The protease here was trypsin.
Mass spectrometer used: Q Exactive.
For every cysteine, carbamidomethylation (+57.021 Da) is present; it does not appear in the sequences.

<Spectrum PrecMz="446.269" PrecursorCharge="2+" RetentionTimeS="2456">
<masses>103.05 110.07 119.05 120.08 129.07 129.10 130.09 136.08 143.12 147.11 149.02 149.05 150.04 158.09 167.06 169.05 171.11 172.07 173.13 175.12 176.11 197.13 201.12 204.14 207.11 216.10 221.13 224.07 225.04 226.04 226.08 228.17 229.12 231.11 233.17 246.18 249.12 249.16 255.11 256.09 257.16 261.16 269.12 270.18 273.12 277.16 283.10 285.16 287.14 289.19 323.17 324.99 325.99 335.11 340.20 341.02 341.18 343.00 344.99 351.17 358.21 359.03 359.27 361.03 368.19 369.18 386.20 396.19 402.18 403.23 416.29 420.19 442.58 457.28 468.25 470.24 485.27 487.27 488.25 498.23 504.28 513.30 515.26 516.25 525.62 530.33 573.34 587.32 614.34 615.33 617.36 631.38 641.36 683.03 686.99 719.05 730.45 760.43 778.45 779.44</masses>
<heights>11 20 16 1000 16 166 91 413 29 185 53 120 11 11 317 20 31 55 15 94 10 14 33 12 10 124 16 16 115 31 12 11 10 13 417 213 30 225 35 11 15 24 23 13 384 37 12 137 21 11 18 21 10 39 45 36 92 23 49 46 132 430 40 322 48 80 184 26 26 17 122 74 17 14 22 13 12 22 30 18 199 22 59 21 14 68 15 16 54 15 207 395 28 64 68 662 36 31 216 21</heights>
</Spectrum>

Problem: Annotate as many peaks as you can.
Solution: 147.11 [y1 +K], 246.18 [y2 +V], 359.27 [y3 +L], 416.29 [y4 +G], 530.33 [y5 +N], 631.38 [y6 +T], 778.45 [y7 +F], 261.16 [b2 +IF], 129.10 [y1-H2O], 130.09 [y1-NH3], 228.17 [y2-H2O], 513.30 [y5-NH3], 760.43 [y7-H2O], 515.26 [b5-H2O], 516.25 [b5-NH3], 233.17 [a2], 255.11 [int TNG-H2O], 270.18 [int GLV], 273.12 [int TNG], 285.16 [int NGL], 386.20 [int TNGL], 420.19 [int FTNG], 120.08 [immonium F]

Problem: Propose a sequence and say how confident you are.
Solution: IFTNGLVK [99%]

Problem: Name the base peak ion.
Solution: Ion immonium F is the peak at m/z 120.08: the immonium ion of phenylalanine.

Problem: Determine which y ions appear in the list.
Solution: y1, y2, y3, y4, y5, y6 and y7.

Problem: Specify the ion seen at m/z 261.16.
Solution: It is b2 at m/z 261.16: the first 2 residues (IF), charge 1+.

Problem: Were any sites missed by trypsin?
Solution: No missed sites.